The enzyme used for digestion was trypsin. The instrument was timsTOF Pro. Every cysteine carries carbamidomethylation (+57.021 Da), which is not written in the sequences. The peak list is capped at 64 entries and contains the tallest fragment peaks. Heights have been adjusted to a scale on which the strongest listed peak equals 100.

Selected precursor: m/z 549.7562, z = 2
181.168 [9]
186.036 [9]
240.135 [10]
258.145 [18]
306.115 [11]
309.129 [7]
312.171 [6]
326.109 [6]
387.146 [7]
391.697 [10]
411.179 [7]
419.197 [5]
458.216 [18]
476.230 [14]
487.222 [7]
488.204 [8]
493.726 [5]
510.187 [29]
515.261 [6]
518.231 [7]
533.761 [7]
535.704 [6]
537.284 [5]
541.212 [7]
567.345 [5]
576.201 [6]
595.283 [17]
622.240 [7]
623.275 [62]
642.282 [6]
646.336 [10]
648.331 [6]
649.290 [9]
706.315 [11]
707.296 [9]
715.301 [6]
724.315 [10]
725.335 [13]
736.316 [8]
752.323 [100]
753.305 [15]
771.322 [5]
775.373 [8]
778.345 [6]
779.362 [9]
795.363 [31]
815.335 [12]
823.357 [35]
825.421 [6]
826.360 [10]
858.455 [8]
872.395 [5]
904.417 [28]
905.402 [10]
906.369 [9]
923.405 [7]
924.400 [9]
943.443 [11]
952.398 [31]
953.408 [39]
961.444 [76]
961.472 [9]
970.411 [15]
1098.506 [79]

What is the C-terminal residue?
K, that is, lysine.

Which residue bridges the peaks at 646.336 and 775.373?
The distance between the peaks is 129.037, which fits the residue mass of glutamate (E), 129.043.

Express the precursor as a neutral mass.
A neutral mass of 1097.498 Da follows from (m/z − 1.00728) × 2.

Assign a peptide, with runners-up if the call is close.
  HGEEGIEAEK [0.99]

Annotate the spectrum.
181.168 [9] ?
186.036 [9] ?
240.135 [10] ?
258.145 [18] y2-H2O
306.115 [11] b3-H2O
309.129 [7] ?
312.171 [6] ?
326.109 [6] ?
387.146 [7] ?
391.697 [10] ?
411.179 [7] ?
419.197 [5] ?
458.216 [18] y4-H2O
476.230 [14] y4
487.222 [7] ?
488.204 [8] ?
493.726 [5] ?
510.187 [29] b5
515.261 [6] ?
518.231 [7] ?
533.761 [7] ?
535.704 [6] ?
537.284 [5] ?
541.212 [7] ?
567.345 [5] ?
576.201 [6] ?
595.283 [17] a6
622.240 [7] ?
623.275 [62] b6
642.282 [6] ?
646.336 [10] y6
648.331 [6] ?
649.290 [9] ?
706.315 [11] ?
707.296 [9] ?
715.301 [6] ?
724.315 [10] ?
725.335 [13] ?
736.316 [8] ?
752.323 [100] b7
753.305 [15] ?
771.322 [5] ?
775.373 [8] y7
778.345 [6] ?
779.362 [9] ?
795.363 [31] a8
815.335 [12] ?
823.357 [35] b8
825.421 [6] ?
826.360 [10] ?
858.455 [8] ?
872.395 [5] ?
904.417 [28] y8
905.402 [10] ?
906.369 [9] ?
923.405 [7] ?
924.400 [9] a9
943.443 [11] y9-H2O
952.398 [31] b9
953.408 [39] ?
961.444 [76] y9
961.472 [9] ?
970.411 [15] ?
1098.506 [79] precursor